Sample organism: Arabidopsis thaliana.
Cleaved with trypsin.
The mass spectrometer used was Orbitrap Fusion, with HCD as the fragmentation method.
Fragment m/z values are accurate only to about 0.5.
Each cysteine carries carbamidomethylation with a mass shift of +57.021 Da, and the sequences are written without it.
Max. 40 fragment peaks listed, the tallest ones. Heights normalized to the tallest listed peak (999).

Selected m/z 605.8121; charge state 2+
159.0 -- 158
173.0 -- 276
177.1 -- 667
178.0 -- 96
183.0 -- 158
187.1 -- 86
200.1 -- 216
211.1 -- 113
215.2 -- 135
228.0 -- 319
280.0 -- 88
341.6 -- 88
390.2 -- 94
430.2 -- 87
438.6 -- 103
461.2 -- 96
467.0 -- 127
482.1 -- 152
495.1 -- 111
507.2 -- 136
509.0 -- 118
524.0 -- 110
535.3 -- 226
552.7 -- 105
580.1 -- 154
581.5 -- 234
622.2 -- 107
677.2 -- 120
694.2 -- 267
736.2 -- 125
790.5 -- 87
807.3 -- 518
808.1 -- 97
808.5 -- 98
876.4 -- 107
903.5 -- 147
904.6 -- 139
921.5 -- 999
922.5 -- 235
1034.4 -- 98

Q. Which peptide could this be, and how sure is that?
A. LNIGHSNANITG [high]

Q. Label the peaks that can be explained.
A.
159.0,y2-H2O
177.1,y2
200.1,a2
211.1,b2-NH3
228.0,b2
507.2,a5
535.3,b5
622.2,b6
736.2,b7
807.3,b8
903.5,b9-H2O
921.5,b9
922.5,b9 iso1
1034.4,b10

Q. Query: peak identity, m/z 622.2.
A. m/z 622.2 = b6; the first 6 residues (LNIGHS), charge 1+.

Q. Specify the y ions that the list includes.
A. y2.

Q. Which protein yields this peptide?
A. Transcription factor SPATULA (SPT, Q9FUA4), residues 346 to 357; it is shared, with other genes numbering 3.

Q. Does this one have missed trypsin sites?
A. None present.